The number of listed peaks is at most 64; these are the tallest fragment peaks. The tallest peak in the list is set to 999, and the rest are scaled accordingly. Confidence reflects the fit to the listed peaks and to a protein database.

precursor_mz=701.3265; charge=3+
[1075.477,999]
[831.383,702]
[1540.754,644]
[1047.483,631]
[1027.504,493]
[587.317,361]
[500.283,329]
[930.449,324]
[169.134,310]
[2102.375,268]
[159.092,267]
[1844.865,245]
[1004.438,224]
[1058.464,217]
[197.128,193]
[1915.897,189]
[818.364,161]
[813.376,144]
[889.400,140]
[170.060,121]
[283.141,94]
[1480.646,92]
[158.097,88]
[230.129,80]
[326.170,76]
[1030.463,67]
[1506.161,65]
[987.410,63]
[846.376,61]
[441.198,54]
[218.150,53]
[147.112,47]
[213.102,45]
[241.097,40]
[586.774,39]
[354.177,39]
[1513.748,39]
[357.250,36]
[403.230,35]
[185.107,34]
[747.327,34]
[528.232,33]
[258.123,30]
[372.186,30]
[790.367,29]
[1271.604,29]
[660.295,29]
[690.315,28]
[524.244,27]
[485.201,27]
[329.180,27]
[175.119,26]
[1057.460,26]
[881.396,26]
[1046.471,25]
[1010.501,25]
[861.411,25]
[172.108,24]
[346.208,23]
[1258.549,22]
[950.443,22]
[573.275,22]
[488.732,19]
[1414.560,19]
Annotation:
y1	147.112
imm(W)	159.092
internal PV-CO	169.134
internal PV	197.128
y2	218.150
a2	230.129
b2	258.123
internal PGQ	283.141
internal PVE	326.170
y3-NH3	329.180
y3	346.208
internal PGQA	354.177
y4	403.230
internal PVED	441.198
y5	500.283
internal PVEDS	528.232
b11²⁺	586.774
y6	587.317
y8-H2O	813.376
y8	831.383
b7	846.376
y9	930.449
b9-NH3	987.410
b9	1004.438
y10	1027.504
a10	1047.483
b10-H2O	1057.460
b10-NH3	1058.464
b10	1075.477
b12	1271.604
y18	1844.865
y19	1915.897
Candidates:
1) WASSREETGAPVEDSPGQAK (good, 90%)
Modifications: none; Elemental formula: C88H136N26O34; Error: -6.4 ppm; Matched intensity: 74%; Bond coverage: 13 of 19; Organism: Rattus norvegicus; Residues whose order the peaks leave open: S3-E7, T8-G9, E13-D14

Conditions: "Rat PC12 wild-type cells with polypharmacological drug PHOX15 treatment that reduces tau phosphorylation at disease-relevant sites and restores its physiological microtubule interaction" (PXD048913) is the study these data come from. The origin of the sample is Rattus norvegicus. The protease here was trypsin. The instrument used was Q Exactive.